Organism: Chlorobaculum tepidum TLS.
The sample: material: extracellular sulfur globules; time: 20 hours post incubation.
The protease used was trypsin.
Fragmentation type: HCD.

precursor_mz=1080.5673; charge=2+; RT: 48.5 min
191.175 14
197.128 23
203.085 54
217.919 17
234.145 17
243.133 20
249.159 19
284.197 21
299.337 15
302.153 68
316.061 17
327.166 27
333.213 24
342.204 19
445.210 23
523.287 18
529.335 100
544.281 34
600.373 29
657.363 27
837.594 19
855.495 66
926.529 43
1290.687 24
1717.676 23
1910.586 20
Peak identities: y2 at 234.145, y3 at 333.213, y5 at 529.335, y6 at 600.373, y9 at 855.495, y10 at 926.529, b2 at 203.085, b3 at 302.153, b5 at 544.281, b6 at 657.363, PV internal at 197.128, IE internal at 243.133, AVI internal at 284.197, APSA internal at 327.166, VIE internal at 342.204, PSAAPV internal at 523.287
ID: MAVIELVDYAEAPSAAPVVSK - near certain
Precursor error: +0.8 ppm
Bonds covered: 10 of 20
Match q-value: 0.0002
Protein match: Large ribosomal subunit protein bL17 (rplQ, Q8KAJ9)
Taxon: Chlorobaculum tepidum
Stretches of unproven order: M1-A2, I4-E5, V7-E11, P13-A15, P17-V18, S20-K21